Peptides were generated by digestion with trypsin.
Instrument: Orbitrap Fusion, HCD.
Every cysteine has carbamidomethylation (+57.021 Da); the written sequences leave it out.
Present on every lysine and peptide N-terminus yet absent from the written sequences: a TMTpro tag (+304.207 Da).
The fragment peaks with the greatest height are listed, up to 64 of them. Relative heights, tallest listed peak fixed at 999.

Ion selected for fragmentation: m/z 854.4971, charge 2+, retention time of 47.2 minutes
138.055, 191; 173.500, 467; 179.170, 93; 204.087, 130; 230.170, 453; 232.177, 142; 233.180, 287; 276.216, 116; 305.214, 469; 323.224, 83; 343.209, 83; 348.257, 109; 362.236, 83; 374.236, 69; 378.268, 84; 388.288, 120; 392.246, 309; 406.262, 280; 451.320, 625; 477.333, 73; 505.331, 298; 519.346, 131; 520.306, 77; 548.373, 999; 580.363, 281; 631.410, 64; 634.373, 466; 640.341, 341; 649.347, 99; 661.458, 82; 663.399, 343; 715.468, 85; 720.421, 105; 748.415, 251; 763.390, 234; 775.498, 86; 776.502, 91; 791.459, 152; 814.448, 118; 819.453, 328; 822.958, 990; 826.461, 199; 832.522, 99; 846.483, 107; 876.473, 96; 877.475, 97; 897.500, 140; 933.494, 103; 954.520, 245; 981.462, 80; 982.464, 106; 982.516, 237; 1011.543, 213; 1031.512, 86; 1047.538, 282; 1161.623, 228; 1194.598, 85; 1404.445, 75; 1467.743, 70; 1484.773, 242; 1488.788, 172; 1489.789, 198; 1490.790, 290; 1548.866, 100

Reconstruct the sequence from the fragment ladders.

Precursor m/z 854.4971, charge 2+, neutral mass 1706.980 Da.

The y-ion series, read from the C-terminus, with a start of 19.018 (water plus a proton):
y1 451.320: +432.302 = K(+304.21)
y2 548.373: +97.053 = P
y3 661.458: +113.085 = L/I
y4 775.498: +114.040 = N
y5 832.522: +57.024 = G
Interval from the last y ion to the full peptide (MH+): 875.46 = a stretch that the mass alone does not identify

From the N-terminus, the b series, with one proton (1.007) as its origin:
b1 392.246: +391.239 = S with the terminal +304.21
b2 520.306: +128.060 = Q
b3 649.347: +129.041 = E
b4 763.390: +114.043 = N
b5 876.473: +113.083 = L/I
b6 933.494: +57.021 = G
b7 1047.538: +114.044 = N
MH+ minus water minus the last b ion: 642.44 = a stretch that the mass alone does not identify

Peptide match SQENLGNLPK; calc. mass 1706.981 Da. Note that the steps do not separate L from I.

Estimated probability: 0.99
Identified fragments: [(451.320, "y1"), (548.373, "y2"), (661.458, "y3"), (775.498, "y4"), (832.522, "y5"), (392.246, "b1"), (520.306, "b2"), (649.347, "b3"), (763.390, "b4"), (876.473, "b5"), (933.494, "b6"), (1047.538, "b7"), (305.214, "whole tag"), (877.475, "b5 iso1")]